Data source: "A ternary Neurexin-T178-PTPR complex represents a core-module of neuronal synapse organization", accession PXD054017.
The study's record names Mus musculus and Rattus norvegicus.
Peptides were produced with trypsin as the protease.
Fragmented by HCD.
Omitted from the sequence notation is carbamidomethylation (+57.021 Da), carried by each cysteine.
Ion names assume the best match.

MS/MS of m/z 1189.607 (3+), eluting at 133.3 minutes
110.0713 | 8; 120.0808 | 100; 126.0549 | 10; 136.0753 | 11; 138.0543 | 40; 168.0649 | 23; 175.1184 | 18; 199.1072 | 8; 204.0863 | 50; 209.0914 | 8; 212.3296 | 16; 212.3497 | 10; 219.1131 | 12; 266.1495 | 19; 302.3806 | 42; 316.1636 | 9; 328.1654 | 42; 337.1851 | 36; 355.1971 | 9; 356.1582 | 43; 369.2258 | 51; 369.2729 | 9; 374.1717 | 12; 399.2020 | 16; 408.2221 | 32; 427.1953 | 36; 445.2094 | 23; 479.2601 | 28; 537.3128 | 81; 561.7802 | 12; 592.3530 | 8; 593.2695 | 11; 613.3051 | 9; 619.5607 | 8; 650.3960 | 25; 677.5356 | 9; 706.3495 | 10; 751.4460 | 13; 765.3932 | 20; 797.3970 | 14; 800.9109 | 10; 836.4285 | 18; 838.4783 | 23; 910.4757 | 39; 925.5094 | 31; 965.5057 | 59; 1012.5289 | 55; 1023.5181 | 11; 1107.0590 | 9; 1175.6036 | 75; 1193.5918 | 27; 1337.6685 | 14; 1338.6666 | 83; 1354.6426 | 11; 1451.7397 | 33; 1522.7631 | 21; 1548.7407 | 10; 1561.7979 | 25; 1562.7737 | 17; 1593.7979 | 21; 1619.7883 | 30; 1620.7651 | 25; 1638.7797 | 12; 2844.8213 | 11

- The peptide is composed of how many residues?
  35 amino acid residues.

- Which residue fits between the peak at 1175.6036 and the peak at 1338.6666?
  It works out to 163.0630, which fits tyrosine (Y) (residue mass 163.0633).

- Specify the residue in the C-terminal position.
  Arginine, symbol R.

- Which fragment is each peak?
  120.0808 -> imm F | 1338.6666 -> y12+ | 537.3128 -> y5+ | 1175.6036 -> y11+ | 965.5057 -> y19++ | 1012.5289 -> y10+ | 369.2258 -> y3+ | 356.1582 -> b3-H2O+ | 337.1851 -> int APPA | 427.1953 -> b4-H2O+ | 1451.7397 -> b14+ | 408.2221 -> int PPAAA | 925.5094 -> y9+ | 1619.7883 -> b16-H2O+ | 479.2601 -> int PPAAAA | 1561.7979 -> y31++ | 1620.7651 -> b16-H2O+ isotope | 650.3960 -> y6+ | 445.2094 -> b4+ | 838.4783 -> y8+ | 1522.7631 -> y14+ | 1593.7979 -> y15+ | 266.1495 -> int APP | 175.1184 -> y1+ | 751.4460 -> y7+ | 219.1131 -> int FA | 374.1717 -> b3+ | 136.0753 -> imm Y | 1548.7407 -> b15-H2O+ | 355.1971 -> int PSLG | 1107.0590 -> y22++ | 316.1636 -> int PFA | 110.0713 -> imm H | 199.1072 -> a2+ | 209.0914 -> b2-H2O+

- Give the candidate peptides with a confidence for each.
  #1 EPFAPSLGSAFHLPDAPPAAAALYYSSSTLPAPPR	99%